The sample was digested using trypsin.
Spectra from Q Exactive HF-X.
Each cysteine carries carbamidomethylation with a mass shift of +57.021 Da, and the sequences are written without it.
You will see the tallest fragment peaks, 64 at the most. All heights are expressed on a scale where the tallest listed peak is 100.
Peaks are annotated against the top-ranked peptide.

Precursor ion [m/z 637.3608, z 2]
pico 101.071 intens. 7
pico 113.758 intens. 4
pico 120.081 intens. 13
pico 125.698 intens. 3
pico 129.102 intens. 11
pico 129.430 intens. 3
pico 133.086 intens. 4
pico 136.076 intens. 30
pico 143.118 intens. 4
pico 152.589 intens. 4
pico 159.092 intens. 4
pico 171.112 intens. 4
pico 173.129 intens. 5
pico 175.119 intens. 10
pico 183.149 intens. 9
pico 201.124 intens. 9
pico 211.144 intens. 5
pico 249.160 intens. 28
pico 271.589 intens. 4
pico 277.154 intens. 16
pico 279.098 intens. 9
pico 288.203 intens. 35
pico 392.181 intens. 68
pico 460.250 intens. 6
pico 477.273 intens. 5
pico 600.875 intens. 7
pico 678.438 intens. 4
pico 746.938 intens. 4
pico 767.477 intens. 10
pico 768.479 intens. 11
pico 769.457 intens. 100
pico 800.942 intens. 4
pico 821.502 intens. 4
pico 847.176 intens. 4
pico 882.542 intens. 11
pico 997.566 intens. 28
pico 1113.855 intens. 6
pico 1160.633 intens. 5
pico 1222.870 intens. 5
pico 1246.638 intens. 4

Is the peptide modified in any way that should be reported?
Negative.

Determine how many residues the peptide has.
It contains 11 residues.

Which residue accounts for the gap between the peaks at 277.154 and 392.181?
It works out to 115.027, which fits aspartate (D) (residue mass 115.027).

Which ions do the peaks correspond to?
imm(Y) 136.076, y1 175.119, LP-28 internal 183.149, LP internal 211.144, a2 249.160, b2 277.154, YD internal 279.098, y2 288.203, b3 392.181, y4 460.250, y7 769.457, y8 882.542, y9 997.566, y10 1160.633

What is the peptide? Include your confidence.
LYDLPIVGDIR
Estimated confidence: very high, 99%

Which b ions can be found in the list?
b2 and b3.

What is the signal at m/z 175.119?
Identity of m/z 175.119: y1 - the last residue (R), charge 1+.

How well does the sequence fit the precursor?
Theory gives m/z 637.3612; the error is then -0.6 ppm.

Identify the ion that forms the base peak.
The peak at m/z 769.457 is y7: the last 7 residues (PIVGDIR), charge 1+.